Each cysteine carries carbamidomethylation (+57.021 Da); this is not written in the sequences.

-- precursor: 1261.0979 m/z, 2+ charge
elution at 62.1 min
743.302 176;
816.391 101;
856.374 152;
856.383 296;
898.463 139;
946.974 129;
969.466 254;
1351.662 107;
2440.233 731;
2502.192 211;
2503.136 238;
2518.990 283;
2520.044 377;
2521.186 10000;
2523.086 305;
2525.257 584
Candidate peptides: {"[-17.0265]-QSAMLDNLLSNPQFYFANEHAK": "90%"}
Mods: cyclisation to pyroglutamate on the N-terminus; Molecular formula: C113H165N29O35S; Measured neutral mass: 2520.181 Da
Fragment assignments:
| m/z | ion |
|---|---|
| 743.302 | b7 |
| 816.391 | y7 |
| 856.383 | b8 |
| 946.974 | y16 2+ |
| 969.466 | b9 |
| 1351.662 | y11 |
| 2521.186 | p |

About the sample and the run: The sample analysed here came from Chryseobacterium nematophagum. Experimental condition: material: culture supernatant (secreted proteins); time: overnight culture; extract: TCA precipitation. For digestion, trypsin was used. MS used: timsTOF HT.